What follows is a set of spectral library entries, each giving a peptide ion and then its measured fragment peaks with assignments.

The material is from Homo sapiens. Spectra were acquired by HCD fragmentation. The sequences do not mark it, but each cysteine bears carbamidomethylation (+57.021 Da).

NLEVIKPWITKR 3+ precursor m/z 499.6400
120.081   13.3%
129.102   85.2%
136.076   8.8%
141.102   7.8%
147.113   8.4%
155.118   12.8%
175.119   11.4% (y1)
183.113   22.2%
185.165   6.4%
200.139   72.3% (a2)
201.123   77.5% (int(EV-CO))
211.108   7.3% (b2-NH3)
228.134   23.7% (b2)
229.118   27.6% (int(EV))
242.186   11.7% (int(IK))
278.154   8.0%
323.123   5.1%
342.203   4.8% (int(LEV))
357.178   7.5% (b3)
369.177   11.1%
380.145   5.7%
400.742   14.9% (y6(2+))
404.262   7.5% (y3)
464.791   26.7% (y7(2+))
464.949   7.3%
490.741   5.6%
493.230   4.9%
517.343   6.8% (y4)
521.333   9.5% (y8(2+))
554.301   7.5%
570.865   20.3% (y9(2+))
626.381   21.6% (y10-H2O(2+))
635.387   57.8% (y10(2+))
669.324   7.7%
691.928   5.8% (y11(2+))
696.920   14.6%
703.424   6.6% (y5)
770.376   38.8%
800.478   100.0% (y6)
928.573   14.9% (y7)
P(correct): 0.99